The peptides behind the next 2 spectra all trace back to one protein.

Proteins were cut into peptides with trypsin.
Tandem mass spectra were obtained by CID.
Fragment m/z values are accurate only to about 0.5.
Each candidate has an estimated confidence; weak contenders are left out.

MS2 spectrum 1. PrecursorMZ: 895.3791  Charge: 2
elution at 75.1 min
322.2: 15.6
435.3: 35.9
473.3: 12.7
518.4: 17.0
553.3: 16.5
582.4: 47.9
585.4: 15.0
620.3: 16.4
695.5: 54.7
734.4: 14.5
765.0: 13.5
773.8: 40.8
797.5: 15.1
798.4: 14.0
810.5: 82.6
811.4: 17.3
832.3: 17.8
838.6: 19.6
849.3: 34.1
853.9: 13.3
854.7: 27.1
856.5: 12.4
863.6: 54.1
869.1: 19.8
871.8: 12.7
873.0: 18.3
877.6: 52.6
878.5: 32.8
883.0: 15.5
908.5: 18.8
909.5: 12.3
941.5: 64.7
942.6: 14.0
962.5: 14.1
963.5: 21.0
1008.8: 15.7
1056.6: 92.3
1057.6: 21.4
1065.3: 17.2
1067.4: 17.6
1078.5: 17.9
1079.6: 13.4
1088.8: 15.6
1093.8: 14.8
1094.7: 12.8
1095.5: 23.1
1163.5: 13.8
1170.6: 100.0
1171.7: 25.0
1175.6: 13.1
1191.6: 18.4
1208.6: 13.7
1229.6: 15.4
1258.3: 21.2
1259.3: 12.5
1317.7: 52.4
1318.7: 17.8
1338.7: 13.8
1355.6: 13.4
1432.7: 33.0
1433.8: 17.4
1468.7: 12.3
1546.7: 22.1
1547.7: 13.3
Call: NENDFNDMDLM[Oxidation]LFR
Confidence: 0.99
Peak assignments:
y2: 322.2
y3: 435.3
y4: 582.4
y5: 695.5
y6: 810.5
y7: 941.5
y8: 1056.6
y9: 1170.6
y10: 1317.7
y11: 1432.7
y12: 1546.7
y12^2: 773.8
y13^2: 838.6
b4: 473.3
b5: 620.3
b6: 734.4
b7: 849.3
b9: 1095.5
b10: 1208.6
b11: 1355.6
b12: 1468.7
b7-NH3: 832.3
b8-NH3: 963.5
b9-NH3: 1078.5
b10-NH3: 1191.6
y6+i: 811.4
y7+i: 942.6
y8+i: 1057.6
b9-NH3+i: 1079.6
y9+i: 1171.7
y10+i: 1318.7
y11+i: 1433.8
y12+i: 1547.7

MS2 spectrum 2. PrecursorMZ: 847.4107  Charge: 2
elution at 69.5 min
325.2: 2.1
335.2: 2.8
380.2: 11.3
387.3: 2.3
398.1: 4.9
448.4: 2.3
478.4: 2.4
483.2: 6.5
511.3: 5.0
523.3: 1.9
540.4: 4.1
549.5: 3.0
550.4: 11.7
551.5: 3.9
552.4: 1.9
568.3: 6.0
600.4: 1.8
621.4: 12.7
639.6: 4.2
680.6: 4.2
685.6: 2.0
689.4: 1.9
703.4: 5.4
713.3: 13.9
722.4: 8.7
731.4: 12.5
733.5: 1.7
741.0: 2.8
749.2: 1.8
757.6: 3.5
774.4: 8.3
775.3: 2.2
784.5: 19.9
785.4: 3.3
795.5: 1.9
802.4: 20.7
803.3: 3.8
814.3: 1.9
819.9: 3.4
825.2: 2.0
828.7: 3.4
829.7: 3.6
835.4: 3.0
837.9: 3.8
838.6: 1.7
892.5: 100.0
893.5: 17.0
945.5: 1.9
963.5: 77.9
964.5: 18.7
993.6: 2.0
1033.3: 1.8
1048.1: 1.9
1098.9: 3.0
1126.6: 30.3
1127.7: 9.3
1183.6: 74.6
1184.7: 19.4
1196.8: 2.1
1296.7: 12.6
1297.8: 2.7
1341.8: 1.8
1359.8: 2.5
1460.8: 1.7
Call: YSFLGYAPDMTITSK
Confidence: 0.99
Peak assignments:
y3: 335.2
y4: 448.4
y5: 549.5
y6: 680.6
y8: 892.5
y9: 963.5
y10: 1126.6
y11: 1183.6
y12: 1296.7
y13^2: 722.4
b3: 398.1
b4: 511.3
b5: 568.3
b6: 731.4
b7: 802.4
b12: 1359.8
b13: 1460.8
b3-H2O: 380.2
b5-H2O: 550.4
b6-H2O: 713.3
b7-H2O: 784.5
a4: 483.2
a5: 540.4
a6: 703.4
a7: 774.4
b5-H2O+i: 551.5
b7+i: 803.3
y8+i: 893.5
y9+i: 964.5
y10+i: 1127.7
y11+i: 1184.7
y12+i: 1297.8

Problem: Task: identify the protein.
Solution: Anthranilate synthase component 1 (trpE, A0A1M5W621, Butyrivibrio fibrisolvens).

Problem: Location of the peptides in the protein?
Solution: YSFLGYAPDMTITSK (63-77), NENDFNDMDLMLFR (145-158).

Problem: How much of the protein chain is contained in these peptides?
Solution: 6% (29 of 488 residues).